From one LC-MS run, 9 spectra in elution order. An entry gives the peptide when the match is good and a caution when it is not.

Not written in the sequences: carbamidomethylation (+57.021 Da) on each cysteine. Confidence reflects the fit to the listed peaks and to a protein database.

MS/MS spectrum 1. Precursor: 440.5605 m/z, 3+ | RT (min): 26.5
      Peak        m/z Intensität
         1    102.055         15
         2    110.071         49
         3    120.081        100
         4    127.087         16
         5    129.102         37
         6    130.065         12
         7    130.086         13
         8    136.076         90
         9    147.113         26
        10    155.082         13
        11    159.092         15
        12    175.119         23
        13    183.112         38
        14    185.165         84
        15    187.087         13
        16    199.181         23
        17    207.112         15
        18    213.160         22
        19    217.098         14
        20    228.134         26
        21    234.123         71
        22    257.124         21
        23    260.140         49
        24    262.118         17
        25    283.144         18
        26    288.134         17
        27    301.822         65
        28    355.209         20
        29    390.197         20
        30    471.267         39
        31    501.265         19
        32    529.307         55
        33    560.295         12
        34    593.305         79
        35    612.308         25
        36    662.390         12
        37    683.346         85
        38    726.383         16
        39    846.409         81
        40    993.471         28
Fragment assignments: {"F immonium": 120.081, "Y immonium": 136.076, "y6": 683.346, "a2": 185.165, "y7": 846.409, "NF-CO internal": 234.123, "H immonium": 110.071, "y1-H2O": 129.102, "y8": 993.471, "y1": 147.113, "LN internal": 228.134, "y5": 612.308, "b2": 213.160, "y3": 355.209, "NF internal": 262.118, "E immonium": 102.055, "y1-NH3": 130.086}
Call: VLNFYAEQHAK, probability 90%
Formula: C61H90N16O17
Matched intensity: 57%

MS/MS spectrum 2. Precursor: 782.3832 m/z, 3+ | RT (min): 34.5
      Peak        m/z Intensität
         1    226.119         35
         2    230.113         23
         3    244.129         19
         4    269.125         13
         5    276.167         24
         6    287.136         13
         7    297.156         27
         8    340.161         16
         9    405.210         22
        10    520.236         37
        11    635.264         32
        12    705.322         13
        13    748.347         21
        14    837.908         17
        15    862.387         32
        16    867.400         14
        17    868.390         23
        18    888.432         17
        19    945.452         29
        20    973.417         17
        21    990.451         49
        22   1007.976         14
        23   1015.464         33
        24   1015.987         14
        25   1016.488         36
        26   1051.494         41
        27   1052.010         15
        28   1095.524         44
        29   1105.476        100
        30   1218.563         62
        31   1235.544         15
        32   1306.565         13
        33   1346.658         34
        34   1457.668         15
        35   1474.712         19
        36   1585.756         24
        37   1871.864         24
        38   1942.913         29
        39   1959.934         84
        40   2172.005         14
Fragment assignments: {"y9": 1105.476, "y17": 1959.934, "y10": 1218.563, "y8": 990.451, "y4": 520.236, "b3-H2O": 226.119, "y11": 1346.658, "y7": 862.387, "y5": 635.264, "y17-NH3": 1942.913, "b4-H2O": 297.156, "y16-NH3": 1871.864, "y2": 276.167, "y13-NH3": 1585.756, "SAA internal": 230.113, "y3": 405.210, "y6": 748.347, "y12": 1474.712, "b3": 244.129, "y8-NH3": 973.417, "y12-NH3": 1457.668, "y20-NH3": 2172.005, "y18++": 1015.987, "ANT-H2O internal": 269.125, "ANT internal": 287.136}
Call: GVSAAANTAQQKIDQNLDDETR, probability 99%
Formula: C94H157N31O39
Matched intensity: 70%

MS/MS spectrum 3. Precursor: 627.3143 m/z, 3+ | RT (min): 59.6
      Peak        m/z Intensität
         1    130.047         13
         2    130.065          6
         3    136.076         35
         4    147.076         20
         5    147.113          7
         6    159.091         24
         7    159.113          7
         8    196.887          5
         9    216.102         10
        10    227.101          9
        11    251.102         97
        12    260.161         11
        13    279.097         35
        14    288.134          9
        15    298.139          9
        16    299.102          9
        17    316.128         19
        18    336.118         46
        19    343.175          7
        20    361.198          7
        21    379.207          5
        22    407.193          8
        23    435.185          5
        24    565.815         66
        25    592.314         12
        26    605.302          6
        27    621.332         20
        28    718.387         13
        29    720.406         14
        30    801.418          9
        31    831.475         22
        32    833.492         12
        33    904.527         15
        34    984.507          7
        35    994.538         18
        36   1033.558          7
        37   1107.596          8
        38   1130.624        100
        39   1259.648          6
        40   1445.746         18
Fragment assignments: {"y10": 1130.624, "a2": 251.102, "y10++": 565.815, "b3": 336.118, "b2": 279.097, "Y immonium": 136.076, "W immonium": 159.091, "y11-H2O++": 621.332, "WE internal": 316.128, "y12": 1445.746, "y8": 904.527, "y6": 720.406, "y5": 592.314, "y7": 833.492, "PEA internal": 298.139, "EP internal": 227.101, "WE-CO internal": 288.134, "y14++": 801.418, "a4": 407.193, "GVW internal": 343.175, "y9": 1033.558, "y1": 147.113, "y11": 1259.648, "b4": 435.185}
Call: DYGVWEPEAIKVQSMK, probability 99%
Formula: C85H130N20O26S
Matched intensity: 78%

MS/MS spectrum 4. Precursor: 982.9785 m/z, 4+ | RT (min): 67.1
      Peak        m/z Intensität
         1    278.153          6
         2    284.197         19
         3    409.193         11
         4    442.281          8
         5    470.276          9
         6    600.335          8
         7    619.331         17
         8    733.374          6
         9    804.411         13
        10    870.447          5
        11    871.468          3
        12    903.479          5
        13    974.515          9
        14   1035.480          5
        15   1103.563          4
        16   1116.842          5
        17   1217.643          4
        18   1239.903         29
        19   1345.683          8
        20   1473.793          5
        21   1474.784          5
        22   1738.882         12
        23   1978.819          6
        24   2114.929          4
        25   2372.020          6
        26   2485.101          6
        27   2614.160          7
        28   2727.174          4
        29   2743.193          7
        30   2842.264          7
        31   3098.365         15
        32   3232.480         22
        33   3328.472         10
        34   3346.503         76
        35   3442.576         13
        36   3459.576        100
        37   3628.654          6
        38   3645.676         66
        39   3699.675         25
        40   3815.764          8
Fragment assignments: {"y29": 3459.576, "y28": 3346.503, "y30": 3645.676, "y31-NH3": 3699.675, "b3": 284.197, "y5": 619.331, "y29-NH3": 3442.576, "y7": 804.411, "y15": 1738.882, "y3": 409.193, "b4": 470.276, "y9": 974.515, "y32": 3815.764, "a4": 442.281, "y12": 1345.683, "y30-NH3": 3628.654, "y6": 733.374, "y2": 278.153, "y8": 903.479, "y13 iso1": 1474.784, "y13": 1473.793, "y10": 1103.563}
Call: IVAWLDENQQATREEYEDHQKELEAVANPIMMK, probability 90%
Formula: C170H266N46O57S2
Matched intensity: 74%

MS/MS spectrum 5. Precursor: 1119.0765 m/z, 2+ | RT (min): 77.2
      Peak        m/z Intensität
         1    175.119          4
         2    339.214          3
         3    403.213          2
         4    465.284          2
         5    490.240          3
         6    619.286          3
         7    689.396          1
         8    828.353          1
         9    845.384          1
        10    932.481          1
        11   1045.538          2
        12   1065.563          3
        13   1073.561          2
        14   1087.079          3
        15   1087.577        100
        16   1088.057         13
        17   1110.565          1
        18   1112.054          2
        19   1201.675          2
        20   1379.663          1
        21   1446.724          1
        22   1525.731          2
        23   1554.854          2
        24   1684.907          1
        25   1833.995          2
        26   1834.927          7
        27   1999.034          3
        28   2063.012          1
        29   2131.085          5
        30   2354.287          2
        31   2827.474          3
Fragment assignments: {"y15": 1834.927, "y1": 175.119, "y3": 490.240, "precursor-CH4SO++": 1087.079, "b17-CH4SO": 1999.034, "b3-CH4SO": 339.214, "y4": 619.286, "b3": 403.213, "y12": 1525.731, "y6": 845.384, "precursor-NH3++": 1110.565, "y6-NH3": 828.353, "b17": 2063.012}
Call: VM[+15.9949]RPVLFGYIVTPEEWER, probability 90%
Formula: C104H157N25O28S
Matched intensity: 19%

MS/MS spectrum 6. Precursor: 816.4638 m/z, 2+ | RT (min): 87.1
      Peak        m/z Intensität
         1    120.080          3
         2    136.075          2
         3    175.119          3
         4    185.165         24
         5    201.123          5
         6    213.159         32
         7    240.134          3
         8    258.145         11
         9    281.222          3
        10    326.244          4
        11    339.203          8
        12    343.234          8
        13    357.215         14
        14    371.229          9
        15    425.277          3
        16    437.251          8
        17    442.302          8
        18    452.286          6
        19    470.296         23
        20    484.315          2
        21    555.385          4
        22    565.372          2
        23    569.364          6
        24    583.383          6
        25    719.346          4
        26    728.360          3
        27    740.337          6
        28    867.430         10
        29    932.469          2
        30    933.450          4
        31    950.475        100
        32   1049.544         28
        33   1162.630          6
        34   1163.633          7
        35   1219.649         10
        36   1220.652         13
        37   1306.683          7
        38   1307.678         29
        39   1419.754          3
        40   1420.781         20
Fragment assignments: {"y8": 950.475, "b2": 213.159, "y9": 1049.544, "a2": 185.165, "b5": 470.296, "VLSG internal": 357.215, "y11 iso1": 1220.652, "LSG internal": 258.145, "y11": 1219.649, "LSGI internal": 371.229, "a5": 442.302, "y3": 437.251, "y10 iso1": 1163.633, "y12": 1306.683, "b6": 583.383, "b5-H2O": 452.286, "y6": 740.337, "y10": 1162.630, "LS internal": 201.123, "y8-NH3": 933.450, "a6": 555.385, "b3": 326.244, "y1": 175.119, "LSG-H2O internal": 240.134, "y13": 1419.754, "Y immonium": 136.075, "b6-H2O": 565.372, "y8-H2O": 932.469}
Call: IVLSGIVPIGMDVYR, probability 99%
Formula: C75H126N18O20S
Matched intensity: 78%

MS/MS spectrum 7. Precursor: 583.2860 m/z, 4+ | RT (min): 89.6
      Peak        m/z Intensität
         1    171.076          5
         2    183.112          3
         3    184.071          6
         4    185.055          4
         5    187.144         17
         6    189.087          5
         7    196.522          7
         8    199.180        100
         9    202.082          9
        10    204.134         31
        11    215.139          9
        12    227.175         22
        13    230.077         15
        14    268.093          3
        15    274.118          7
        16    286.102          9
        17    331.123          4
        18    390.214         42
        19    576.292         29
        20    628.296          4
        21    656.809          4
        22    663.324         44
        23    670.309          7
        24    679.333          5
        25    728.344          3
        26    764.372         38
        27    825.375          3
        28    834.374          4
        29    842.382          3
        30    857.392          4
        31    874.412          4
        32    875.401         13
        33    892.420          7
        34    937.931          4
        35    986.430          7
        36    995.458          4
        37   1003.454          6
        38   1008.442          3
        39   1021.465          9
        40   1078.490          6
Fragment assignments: {"y17++": 937.931}
Call: LNDLGLIENDFEAADEDPALR, probability 60% or something unlisted, probability 40%

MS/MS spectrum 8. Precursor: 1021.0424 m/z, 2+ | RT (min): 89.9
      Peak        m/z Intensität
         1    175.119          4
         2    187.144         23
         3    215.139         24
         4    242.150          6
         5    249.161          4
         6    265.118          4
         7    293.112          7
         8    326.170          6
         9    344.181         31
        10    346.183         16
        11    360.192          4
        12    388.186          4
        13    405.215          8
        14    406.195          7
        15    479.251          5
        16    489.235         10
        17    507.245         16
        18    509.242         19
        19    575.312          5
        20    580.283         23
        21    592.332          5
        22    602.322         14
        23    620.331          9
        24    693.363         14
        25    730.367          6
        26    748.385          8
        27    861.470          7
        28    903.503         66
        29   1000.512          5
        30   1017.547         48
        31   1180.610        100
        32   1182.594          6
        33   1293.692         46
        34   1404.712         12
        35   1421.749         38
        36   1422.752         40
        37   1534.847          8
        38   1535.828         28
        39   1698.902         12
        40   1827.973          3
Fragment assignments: {"y10": 1180.610, "y8": 903.503, "y9": 1017.547, "y11": 1293.692, "y12 iso1": 1422.752, "y12": 1421.749, "b3": 344.181, "b2": 215.139, "y5": 580.283, "a2": 187.144, "y4": 509.242, "y3": 346.183, "b4": 507.245, "y6": 693.363, "b5-H2O": 602.322, "b4-H2O": 489.235, "b5": 620.331, "y13": 1534.847, "YLQ internal": 405.215, "b6": 748.385, "LEY internal": 406.195, "EY internal": 293.112, "b7": 861.470, "b3-H2O": 326.170, "LQ internal": 242.150, "y9-NH3": 1000.512, "a5": 592.332, "a4": 479.251, "EY-CO internal": 265.118, "y1": 175.119, "LEY-H2O internal": 388.186}
Call: TLEYLQIYNPILAYGNR, probability 99%
Formula: C95H145N23O27
Matched intensity: 89%

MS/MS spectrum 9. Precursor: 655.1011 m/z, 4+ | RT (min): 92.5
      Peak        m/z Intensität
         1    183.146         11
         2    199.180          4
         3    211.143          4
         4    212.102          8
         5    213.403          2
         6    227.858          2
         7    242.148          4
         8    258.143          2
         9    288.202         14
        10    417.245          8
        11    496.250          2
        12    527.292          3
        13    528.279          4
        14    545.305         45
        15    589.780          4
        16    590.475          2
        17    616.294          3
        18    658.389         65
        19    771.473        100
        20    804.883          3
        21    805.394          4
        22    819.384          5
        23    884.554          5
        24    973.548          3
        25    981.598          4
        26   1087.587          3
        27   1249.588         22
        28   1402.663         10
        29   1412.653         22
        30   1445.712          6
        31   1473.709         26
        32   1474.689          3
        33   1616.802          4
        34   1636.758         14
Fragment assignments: {"y6": 771.473, "y5": 658.389, "y4": 545.305, "b13": 1473.709, "b14": 1636.758, "y2": 288.202, "b12": 1402.663, "PN internal": 212.102, "y3": 417.245, "a13": 1445.712, "y7": 884.554, "LQ internal": 242.148, "y8": 981.598, "IP internal": 211.143, "y4-NH3": 528.279, "y4-H2O": 527.292}
Call: [-17.0265]-QIPNSDKHWEIAAYPILLQELR, probability 90%
Formula: C121H185N31O34
Matched intensity: 76%

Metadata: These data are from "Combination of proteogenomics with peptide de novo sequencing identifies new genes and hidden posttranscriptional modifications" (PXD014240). This one is from Sordaria macrospora. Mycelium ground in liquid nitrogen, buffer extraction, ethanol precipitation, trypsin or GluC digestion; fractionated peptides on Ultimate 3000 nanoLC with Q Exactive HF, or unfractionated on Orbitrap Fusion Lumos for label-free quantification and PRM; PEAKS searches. Conditions of this sample: strain: R19027 (wild type); genotype: wild type; genome: PRJNA391581; material: mycelium; time: 7 days; medium: BMM liquid medium; method: trypsin digestion, pH 8. Digestion of the proteins employed trypsin.